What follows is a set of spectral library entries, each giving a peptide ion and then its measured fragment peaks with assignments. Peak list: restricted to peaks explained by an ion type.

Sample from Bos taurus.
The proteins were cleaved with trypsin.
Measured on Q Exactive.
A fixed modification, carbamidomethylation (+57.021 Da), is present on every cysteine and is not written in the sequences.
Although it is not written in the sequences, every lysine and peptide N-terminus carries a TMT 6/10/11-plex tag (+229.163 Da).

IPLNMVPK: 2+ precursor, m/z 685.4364
230.170	100	tag ion
315.259	31	a1
325.187	16	int PLN
343.254	36	b1
376.275	19	y1
456.227	8	int PLNM
473.328	70	y2
555.298	3	int PLNMV
572.396	5	y3
667.437	4	b4
703.438	2	y4
770.477	2	a5
798.473	6	b5
817.479	3	y5
897.544	5	b6
1027.616	15	y7
Confidence: confident, 99%

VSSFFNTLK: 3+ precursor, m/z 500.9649
120.081	100	imm. F
198.087	3	int NT-H2O
216.097	2	int NT
230.170	25	tag ion
262.118	3	int FN
301.243	6	a1
329.238	11	b1
343.722	1	y4-H2O++
344.217	1	y4-NH3++
376.275	45	y1
416.271	15	b2
475.307	5	a3
485.292	7	b3-H2O
489.359	18	y2
503.302	23	b3
590.407	7	y3
622.375	13	a4
632.360	4	b4-H2O
650.370	24	b4
686.440	3	y4-H2O
687.428	4	y4-NH3
704.450	4	y4
769.442	3	a5
797.438	7	b5
911.482	3	b6
Confidence: confident, 99%

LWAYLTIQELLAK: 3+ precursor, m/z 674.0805
101.071	12	imm. Q
102.055	2	imm. E
136.076	34	imm. Y
187.144	16	int LT-CO
197.129	12	int LT-H2O
199.181	3	int LL-CO
215.139	14	int LT
225.123	3	int EL-H2O
227.175	2	int LL
230.113	7	int QE-CO
230.170	30	tag ion
240.098	8	int QE-H2O
242.150	12	int IQ
243.134	3	int EL
258.108	28	int QE
315.259	5	a1
343.198	4	int TIQ
343.255	14	b1
353.181	3	int IQE-H2O
371.192	10	int IQE
376.276	61	y1
447.313	100	y2
456.789	2	y6-H2O++
501.337	2	a2
529.334	15	b2
560.397	58	y3
572.377	4	a3
600.370	50	b3
735.439	6	a4
763.434	56	b4
802.523	15	y5
848.521	3	a5
876.518	37	b5
913.556	4	y6-NH3
930.581	8	y6
959.555	36	b6-H2O
977.565	38	b6
1072.640	11	b7-H2O
1090.650	7	b7
1218.711	3	b8
1347.744	3	b9
Confidence: confident, 99%

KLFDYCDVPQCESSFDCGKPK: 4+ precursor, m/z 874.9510
120.081	6	imm. F
133.043	5	imm. C(cam)
136.076	23	imm. Y
198.124	6	int PQ-CO
226.119	19	int PQ
230.170	100	tag ion
376.275	25	y1
386.149	6	int PQC
424.294	7	b3++
473.329	37	y2
481.807	46	b4++
524.323	18	y5++
563.339	5	b5++
587.427	5	b1
643.354	7	b6++
655.367	6	y7++
666.665	14	y13+++
698.884	5	y8++
700.867	99	b7++
742.402	9	y9++
750.402	24	b8++
806.923	9	y10++
886.939	13	y11++
942.457	5	y12-NH3++
999.495	35	y13++
1400.726	14	b7
1499.797	6	b8
Confidence: confident, 99%